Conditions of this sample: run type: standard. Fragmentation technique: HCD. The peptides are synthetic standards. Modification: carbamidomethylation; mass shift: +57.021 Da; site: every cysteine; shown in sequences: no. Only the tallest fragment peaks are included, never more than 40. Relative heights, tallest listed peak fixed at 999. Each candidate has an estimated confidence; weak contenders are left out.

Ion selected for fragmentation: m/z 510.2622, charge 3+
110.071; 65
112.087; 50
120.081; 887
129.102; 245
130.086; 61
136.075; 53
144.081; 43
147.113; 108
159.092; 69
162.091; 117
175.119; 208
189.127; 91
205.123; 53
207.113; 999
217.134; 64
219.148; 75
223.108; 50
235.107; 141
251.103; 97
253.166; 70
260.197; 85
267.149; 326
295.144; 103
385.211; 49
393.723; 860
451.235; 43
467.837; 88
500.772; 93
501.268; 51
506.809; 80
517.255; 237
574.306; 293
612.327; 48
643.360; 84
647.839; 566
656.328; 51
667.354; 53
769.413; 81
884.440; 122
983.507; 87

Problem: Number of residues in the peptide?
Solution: 12 amino acid residues.

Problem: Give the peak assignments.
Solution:
- 175.119: y1 +R
- 517.255: y4 +PMN
- 393.723: y6(2+) +LR
- 451.235: y7(2+) +D
- 500.772: y8(2+) +V
- 574.306: y9(2+) +F
- 647.839: y10(2+) +F
- 235.107: b2 +SF
- 656.328: y5-17
- 769.413: y6-17
- 385.211: y6-17(2+)
- 884.440: y7-17
- 983.507: y8-17
- 207.113: a2
- 267.149: int FF-28
- 295.144: int FF
- 112.087: imm(R-17)
- 120.081: imm(F)

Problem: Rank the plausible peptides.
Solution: SFFFVDLRPMNR
Estimated probability: 0.99
Not ruled out: nothing close

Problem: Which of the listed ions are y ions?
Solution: y1, y4, y6, y7, y8, y9 and y10.

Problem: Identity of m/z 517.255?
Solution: Assignment for m/z 517.255: y4, i.e. the last 4 residues (PMNR), charge 1+.